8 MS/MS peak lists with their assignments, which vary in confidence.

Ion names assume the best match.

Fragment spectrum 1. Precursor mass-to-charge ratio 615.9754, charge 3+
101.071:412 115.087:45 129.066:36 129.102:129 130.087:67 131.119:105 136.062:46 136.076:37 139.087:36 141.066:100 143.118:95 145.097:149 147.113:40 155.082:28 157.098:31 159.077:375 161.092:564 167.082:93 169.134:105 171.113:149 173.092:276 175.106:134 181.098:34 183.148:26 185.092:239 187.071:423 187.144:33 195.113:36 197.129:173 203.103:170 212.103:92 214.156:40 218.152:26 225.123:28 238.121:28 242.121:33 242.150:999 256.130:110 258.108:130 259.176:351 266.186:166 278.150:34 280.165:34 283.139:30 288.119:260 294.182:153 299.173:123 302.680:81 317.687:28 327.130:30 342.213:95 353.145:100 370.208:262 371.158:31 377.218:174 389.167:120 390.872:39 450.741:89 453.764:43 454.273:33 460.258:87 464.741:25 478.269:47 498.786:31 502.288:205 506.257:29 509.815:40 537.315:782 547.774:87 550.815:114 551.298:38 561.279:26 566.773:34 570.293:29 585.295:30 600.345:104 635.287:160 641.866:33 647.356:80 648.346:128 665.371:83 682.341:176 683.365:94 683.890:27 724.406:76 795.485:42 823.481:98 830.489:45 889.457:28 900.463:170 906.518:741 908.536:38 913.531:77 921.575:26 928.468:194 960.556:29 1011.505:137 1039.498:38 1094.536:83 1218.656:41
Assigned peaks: 161.09: y2; 129.07: b2; 242.15: b3; 370.21: b4; 724.41: b7; 823.48: b8; 258.11: y3-H2O; 906.52: b9-H3PO4; 453.76: b9-H3PO4²⁺; 502.29: b10-H3PO4²⁺; 550.82: b11-H3PO4²⁺; 600.35: b12-H3PO4²⁺; 101.07: a2; 214.16: a3; 342.21: a4; 795.49: a8; 288.12: int. TAD; 294.18: int. PPV; 299.17: int. GLQ; 389.17: int. TTAD; 635.29: int. PTRVT[+79.9663]
Plausible peptides: {"AGLQPTRVT[+79.9663]PPVTTADAA": "confident, 99%"}
Cleavages seen: 6 of 17
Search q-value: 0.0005
Source protein: Acyl-CoA desaturase (NCU05259, Q7S8C6)
Protein positions: 460-477
Species: Neurospora crassa

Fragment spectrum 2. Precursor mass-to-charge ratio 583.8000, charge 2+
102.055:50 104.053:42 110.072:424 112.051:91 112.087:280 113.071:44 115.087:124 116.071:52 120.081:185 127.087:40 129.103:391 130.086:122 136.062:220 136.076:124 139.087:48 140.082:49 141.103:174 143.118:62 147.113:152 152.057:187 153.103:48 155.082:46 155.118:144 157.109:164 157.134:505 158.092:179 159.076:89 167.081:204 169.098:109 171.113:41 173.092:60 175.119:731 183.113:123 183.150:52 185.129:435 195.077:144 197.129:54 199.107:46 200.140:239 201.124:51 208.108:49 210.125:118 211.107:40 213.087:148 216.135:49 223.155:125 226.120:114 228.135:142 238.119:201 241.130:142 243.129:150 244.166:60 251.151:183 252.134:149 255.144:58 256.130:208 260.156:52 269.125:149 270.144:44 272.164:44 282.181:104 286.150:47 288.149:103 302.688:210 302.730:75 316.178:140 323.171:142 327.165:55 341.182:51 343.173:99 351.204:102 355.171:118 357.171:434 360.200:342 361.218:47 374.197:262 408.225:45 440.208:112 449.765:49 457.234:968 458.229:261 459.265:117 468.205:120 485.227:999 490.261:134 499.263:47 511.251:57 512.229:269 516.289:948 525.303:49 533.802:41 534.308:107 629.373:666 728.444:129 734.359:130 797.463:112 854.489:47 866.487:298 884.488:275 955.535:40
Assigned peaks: 175.12: y1; 360.20: y3; 459.27: y4; 516.29: y5; 629.37: y6; 728.44: y7; 185.13: b2; 272.16: b3; 157.11: y1-H2O; 158.09: y1-NH3; 286.15: y2-NH3; 343.17: y3-NH3; 499.26: y5-NH3; 797.46: y8-H3PO4; 884.49: y9-H3PO4; 955.54: y10-H3PO4; 341.18: b4-H3PO4; 157.13: a2; 244.17: a3; 112.09: imm. R-NH3
Plausible peptides: {"LASS[+79.9663]VLGVGQR": "probable, 95%", "LAS[+79.9663]SVLGVGQR": "unlikely, 5%"}
The doubt is over which residue is modified.
Cleavages seen: 8 of 10
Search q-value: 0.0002
Source protein: Ribosomal protein L19 (NCU05804, Q7S5N9)
Protein positions: 10-20
Species: Neurospora crassa

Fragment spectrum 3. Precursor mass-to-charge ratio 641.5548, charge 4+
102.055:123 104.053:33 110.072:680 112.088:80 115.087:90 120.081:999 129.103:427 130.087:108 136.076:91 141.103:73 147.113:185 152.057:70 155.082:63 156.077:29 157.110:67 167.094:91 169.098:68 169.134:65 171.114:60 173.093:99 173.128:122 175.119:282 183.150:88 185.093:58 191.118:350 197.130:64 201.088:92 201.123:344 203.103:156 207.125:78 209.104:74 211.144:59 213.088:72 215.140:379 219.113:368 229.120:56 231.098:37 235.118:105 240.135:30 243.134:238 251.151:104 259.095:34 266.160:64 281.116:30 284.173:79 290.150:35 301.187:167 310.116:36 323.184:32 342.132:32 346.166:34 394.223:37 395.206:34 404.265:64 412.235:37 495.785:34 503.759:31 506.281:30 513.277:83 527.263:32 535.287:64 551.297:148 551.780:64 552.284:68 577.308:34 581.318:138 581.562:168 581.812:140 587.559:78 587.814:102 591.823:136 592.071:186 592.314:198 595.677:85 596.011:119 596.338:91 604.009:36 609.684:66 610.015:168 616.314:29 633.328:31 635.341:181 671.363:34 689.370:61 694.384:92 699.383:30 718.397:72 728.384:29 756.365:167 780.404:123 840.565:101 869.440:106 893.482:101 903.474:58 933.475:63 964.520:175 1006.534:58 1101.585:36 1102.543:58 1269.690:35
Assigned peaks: 147.11: y1; 284.17: y2; 412.24: y3; 527.26: y4; 756.37: y7; 869.44: y8; 503.76: y9²⁺; 552.28: y10²⁺; 243.13: b2; 129.10: y1-H2O; 130.09: y1-NH3; 266.16: y2-H2O; 394.22: y3-H2O; 395.21: y3-NH3; 215.14: a2; 102.06: imm. E; 110.07: imm. H; 112.09: imm. R-NH3
Plausible peptides: {"IEETAS[+79.9663]PVDRPANPHLSAADQHK": "likely, 75%", "IEET[+79.9663]ASPVDRPANPHLSAADQHK": "unlikely, 15%"}
The doubt is over which residue is modified.
Source protein: C2H2 finger domain-containing protein (NCU04022, Q1K608)
Protein positions: 181-203
Species: Neurospora crassa

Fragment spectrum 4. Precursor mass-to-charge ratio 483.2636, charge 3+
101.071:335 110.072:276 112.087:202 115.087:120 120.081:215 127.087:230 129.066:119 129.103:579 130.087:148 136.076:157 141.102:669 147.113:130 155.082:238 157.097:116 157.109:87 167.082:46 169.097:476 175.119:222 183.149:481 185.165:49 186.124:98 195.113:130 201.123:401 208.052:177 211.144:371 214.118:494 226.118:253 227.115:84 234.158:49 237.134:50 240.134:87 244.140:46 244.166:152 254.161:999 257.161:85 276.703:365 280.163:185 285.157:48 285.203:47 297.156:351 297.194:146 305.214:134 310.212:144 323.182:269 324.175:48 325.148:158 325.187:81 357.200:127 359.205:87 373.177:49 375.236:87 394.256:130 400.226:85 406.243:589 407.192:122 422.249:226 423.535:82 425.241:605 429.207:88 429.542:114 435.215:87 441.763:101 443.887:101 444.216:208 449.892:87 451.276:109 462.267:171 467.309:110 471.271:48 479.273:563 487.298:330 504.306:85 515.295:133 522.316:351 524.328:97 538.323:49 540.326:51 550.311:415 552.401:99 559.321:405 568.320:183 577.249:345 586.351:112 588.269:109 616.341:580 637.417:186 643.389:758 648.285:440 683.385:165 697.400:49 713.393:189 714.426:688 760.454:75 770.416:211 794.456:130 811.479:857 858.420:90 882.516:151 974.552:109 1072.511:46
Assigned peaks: 175.12: y1; 375.24: y3; 462.27: y4; 559.32: y5; 280.16: y5²⁺; 616.34: y6; 713.39: y7; 357.20: y7²⁺; 770.42: y8; 285.20: b2; 157.11: y1-H2O; 467.31: b4-H3PO4; 234.16: b4-H3PO4²⁺; 637.42: b6-H3PO4; 112.09: imm. R-NH3
Plausible peptides: {"RKS[+79.9663]LLGPGPSSLR": "probable, 90%"}
Cleavages seen: 8 of 12
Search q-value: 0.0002
Source protein: RNA polymerase II subunit A C-terminal domain phosphatase (NCU09300, V5IL65)
Protein positions: 778-790
Species: Neurospora crassa

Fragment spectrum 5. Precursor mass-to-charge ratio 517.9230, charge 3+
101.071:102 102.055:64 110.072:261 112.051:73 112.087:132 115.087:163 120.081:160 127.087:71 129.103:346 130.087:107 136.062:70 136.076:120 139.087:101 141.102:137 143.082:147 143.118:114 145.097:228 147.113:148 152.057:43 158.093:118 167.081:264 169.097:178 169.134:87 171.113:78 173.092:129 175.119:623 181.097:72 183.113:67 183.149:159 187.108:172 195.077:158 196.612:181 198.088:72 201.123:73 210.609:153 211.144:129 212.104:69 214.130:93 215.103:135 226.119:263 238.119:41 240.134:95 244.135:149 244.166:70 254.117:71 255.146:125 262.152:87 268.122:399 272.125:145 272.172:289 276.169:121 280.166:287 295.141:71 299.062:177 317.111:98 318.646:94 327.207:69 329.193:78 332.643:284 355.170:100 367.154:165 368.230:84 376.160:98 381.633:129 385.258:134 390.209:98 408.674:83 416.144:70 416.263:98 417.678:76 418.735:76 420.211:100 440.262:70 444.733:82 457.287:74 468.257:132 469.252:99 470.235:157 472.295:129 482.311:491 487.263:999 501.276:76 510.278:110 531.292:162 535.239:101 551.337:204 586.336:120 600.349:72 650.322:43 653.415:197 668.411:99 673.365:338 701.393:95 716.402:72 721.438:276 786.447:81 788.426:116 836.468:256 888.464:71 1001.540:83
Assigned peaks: 175.12: y1; 385.26: y3; 472.30: y4; 586.34: y5; 673.37: y6; 786.45: y7; 143.08: b2; 158.09: y1-NH3; 368.23: y3-NH3; 254.12: b3-NH3; 115.09: a2; 101.07: imm. Q; 112.09: imm. R-NH3
Plausible peptides: {"AAQSAGT[+79.9663]VLSNSPIR": "possible, 45%", "AAQS[+79.9663]AGTVLSNSPIR": "possible, 45%"}
The doubt is over which residue is modified.
Source protein: Uncharacterized protein (NCU01729, V5IN99)
Protein positions: 335-349
Species: Neurospora crassa

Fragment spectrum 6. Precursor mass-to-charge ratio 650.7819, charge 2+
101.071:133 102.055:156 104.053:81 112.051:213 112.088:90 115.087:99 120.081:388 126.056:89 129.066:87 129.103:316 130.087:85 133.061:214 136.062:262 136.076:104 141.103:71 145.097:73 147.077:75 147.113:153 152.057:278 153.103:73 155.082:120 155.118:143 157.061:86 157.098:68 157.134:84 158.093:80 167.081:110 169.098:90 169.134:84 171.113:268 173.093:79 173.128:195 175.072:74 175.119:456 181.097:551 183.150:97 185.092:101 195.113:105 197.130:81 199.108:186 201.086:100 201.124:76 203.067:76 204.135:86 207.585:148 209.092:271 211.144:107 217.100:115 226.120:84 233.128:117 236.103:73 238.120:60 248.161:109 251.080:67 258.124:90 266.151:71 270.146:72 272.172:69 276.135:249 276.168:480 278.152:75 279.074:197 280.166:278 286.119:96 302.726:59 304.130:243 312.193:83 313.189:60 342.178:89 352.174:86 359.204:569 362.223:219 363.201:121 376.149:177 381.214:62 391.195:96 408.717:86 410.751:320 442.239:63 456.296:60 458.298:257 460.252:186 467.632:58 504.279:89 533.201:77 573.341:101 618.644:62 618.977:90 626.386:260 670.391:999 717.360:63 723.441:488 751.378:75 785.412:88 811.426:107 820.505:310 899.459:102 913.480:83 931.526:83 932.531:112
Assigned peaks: 175.12: y1; 359.20: y3; 460.25: y4; 573.34: y5; 670.39: y6; 785.41: y7; 899.46: y8; 158.09: y1-NH3; 342.18: y3-NH3; 442.24: y4-H2O; 157.06: b2-H3PO4; 304.13: b3-H3PO4; 533.20: b5-H3PO4; 312.19: int. PLT; 112.09: imm. R-NH3; 120.08: imm. F
Plausible peptides: {"SS[+79.9663]FNDPLTPSR": "likely, 65%", "S[+79.9663]SFNDPLTPSR": "unlikely, 30%"}
The doubt is over which residue is modified.
Source protein: Uncharacterized protein (NCU01277, Q7S7B5)
Protein positions: 39-49
Species: Neurospora crassa

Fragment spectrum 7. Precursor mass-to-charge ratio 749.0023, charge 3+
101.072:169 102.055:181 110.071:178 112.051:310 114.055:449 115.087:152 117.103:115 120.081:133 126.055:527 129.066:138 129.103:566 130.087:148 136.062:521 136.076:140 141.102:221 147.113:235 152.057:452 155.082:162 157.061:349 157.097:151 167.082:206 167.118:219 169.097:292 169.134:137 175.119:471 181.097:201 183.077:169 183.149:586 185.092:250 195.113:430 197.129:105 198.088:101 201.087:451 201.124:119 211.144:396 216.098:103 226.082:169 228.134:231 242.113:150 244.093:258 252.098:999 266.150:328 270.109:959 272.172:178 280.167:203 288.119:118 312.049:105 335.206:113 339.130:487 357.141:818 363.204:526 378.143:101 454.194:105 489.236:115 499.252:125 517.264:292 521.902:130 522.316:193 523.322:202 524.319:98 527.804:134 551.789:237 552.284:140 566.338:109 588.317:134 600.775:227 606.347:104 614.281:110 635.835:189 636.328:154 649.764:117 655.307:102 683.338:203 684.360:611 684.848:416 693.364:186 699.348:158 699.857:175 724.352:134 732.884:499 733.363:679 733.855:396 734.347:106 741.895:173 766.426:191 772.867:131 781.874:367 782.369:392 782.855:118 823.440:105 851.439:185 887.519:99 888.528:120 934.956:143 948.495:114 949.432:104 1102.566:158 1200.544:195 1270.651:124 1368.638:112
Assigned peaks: 147.11: y1; 517.26: y5; 649.76: y11²⁺; 114.06: b1; 201.09: b2; 288.12: b3; 129.10: y1-H2O; 130.09: y1-NH3; 499.25: y5-H2O; 683.34: y7-H3PO4; 1200.54: y11-H3PO4; 600.78: y11-H3PO4²⁺; 1368.64: y13-H3PO4; 781.87: y15-H3PO4²⁺; 183.08: b2-H2O; 270.11: b3-H2O; 357.14: b4-H2O; 454.19: b5-H2O; 772.87: b15-NH3²⁺; 242.11: int. PSG; 266.15: int. PPA; 363.20: int. PPPA; 102.06: imm. E; 782.37: y15-H3PO4²⁺ 13C
Plausible peptides: {"[+42.0106]-ASSSPLPPPAPPRS[+79.9663]PS[+79.9663]PSGEK": "likely, 80%", "[+42.0106]-ASSSPLPPPAPPRS[+79.9663]PSPS[+79.9663]GEK": "unlikely, 5%"}
The doubt is over which residue is modified.
Source protein: MFS transporter (NCU08407, Q7SC46)
Protein positions: 2-22
Species: Neurospora crassa

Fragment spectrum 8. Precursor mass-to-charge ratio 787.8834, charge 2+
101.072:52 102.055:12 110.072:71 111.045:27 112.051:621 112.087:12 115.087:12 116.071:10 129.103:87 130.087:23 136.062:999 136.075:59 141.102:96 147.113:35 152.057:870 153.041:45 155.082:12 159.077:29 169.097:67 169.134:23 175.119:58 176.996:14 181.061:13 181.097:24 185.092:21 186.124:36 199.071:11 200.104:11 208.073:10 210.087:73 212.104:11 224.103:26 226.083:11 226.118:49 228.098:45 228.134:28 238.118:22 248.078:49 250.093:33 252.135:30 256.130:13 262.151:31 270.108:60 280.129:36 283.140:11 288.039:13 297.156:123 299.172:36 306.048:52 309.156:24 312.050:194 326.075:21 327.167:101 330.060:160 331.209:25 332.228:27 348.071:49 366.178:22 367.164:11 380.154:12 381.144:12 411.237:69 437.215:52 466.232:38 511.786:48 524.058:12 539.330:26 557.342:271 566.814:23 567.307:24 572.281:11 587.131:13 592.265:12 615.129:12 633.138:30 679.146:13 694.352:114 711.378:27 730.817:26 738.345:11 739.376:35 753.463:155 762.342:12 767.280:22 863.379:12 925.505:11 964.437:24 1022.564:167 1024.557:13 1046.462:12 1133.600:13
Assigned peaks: 147.11: y1; 332.23: y3; 557.34: y5; 753.46: y7; 925.51: y9; 1022.56: y10; 511.79: y10²⁺; 159.08: b2; 326.08: b3; 129.10: y1-H2O; 130.09: y1-NH3; 1133.60: y11-NH3; 566.81: y11-H2O²⁺; 567.31: y11-NH3²⁺; 228.10: b3-H3PO4; 327.17: b4-H3PO4; 101.07: imm. Q
Plausible peptides: {"ASS[+79.9663]VQPGDPVPQGKK": "probable, 95%", "AS[+79.9663]SVQPGDPVPQGKK": "unlikely, 5%"}
The doubt is over which residue is modified.
Cleavages seen: 8 of 14
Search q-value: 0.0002
Source protein: Histone H3-like centromeric protein hH3v (hH3v, Q7RXR3)
Protein positions: 36-50
Species: Neurospora crassa

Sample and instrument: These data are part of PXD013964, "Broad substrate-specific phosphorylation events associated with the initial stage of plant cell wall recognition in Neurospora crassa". Biological source: Neurospora crassa. Proteolysis was carried out with trypsin. Data were collected on Q Exactive.